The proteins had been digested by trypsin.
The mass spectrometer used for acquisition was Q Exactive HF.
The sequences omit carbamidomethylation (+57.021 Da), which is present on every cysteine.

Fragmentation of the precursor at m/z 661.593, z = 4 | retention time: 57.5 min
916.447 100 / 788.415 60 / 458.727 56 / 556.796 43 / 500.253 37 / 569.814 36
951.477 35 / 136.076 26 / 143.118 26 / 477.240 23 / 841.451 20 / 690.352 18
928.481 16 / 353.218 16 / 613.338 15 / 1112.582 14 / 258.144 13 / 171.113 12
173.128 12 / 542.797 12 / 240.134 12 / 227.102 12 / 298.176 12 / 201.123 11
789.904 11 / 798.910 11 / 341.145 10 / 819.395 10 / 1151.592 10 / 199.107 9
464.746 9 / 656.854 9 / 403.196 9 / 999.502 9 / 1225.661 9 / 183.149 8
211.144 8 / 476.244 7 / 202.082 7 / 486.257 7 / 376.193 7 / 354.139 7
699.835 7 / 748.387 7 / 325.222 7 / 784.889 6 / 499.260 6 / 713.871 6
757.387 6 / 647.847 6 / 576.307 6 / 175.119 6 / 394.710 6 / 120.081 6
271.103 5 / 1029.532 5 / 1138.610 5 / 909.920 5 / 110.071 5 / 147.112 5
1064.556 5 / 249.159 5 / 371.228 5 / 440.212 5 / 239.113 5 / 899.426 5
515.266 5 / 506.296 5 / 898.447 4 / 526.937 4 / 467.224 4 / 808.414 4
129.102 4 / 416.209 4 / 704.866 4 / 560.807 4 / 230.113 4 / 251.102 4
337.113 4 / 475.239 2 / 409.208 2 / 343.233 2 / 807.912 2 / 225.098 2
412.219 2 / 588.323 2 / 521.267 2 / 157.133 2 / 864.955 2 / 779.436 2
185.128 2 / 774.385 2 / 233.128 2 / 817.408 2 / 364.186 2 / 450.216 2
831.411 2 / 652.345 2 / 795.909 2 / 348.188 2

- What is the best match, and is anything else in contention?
  THVHIGEGPAIISNSTIPENVTSGGR
Probability correct: 99%

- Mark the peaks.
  [(175.12, "y1"), (376.19, "y4"), (477.24, "y5"), (576.31, "y6"), (690.35, "y7"), (819.40, "y8"), (916.45, "y9"), (458.73, "y9²⁺"), (1029.53, "y10"), (515.27, "y10²⁺"), (239.11, "b2"), (475.24, "b4"), (588.32, "b5"), (774.39, "b7"), (831.41, "b8"), (416.21, "b8²⁺"), (999.50, "b10"), (500.25, "b10²⁺"), (1112.58, "b11"), (556.80, "b11²⁺"), (1225.66, "b12"), (613.34, "b12²⁺"), (656.85, "b13²⁺"), (713.87, "b14²⁺"), (757.39, "b15²⁺"), (807.91, "b16²⁺"), (898.45, "y9-H2O"), (899.43, "y9-NH3"), (450.22, "y9-NH3²⁺"), (647.85, "b13-H2O²⁺"), (704.87, "b14-H2O²⁺"), (748.39, "b15-H2O²⁺"), (798.91, "b16-H2O²⁺"), (143.12, "IG-CO internal"), (157.13, "AI-CO internal"), (171.11, "IG internal"), (173.13, "IS-CO internal"), (183.15, "IP-CO internal"), (185.13, "AI internal"), (199.11, "PE-CO internal"), (201.12, "IS internal"), (202.08, "SN internal"), (211.14, "IP internal"), (227.10, "PE internal"), (341.15, "PEN internal"), (440.21, "PENV internal"), (110.07, "H immonium")]

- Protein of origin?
  TBC1 domain family member 4 (Tbc1d4, Q8BYJ6), residues 535 to 560.

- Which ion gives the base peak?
  Peak at m/z 916.447, assigned y9: the last 9 residues (PENVTSGGR), charge 1+.

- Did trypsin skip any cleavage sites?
  No site was missed.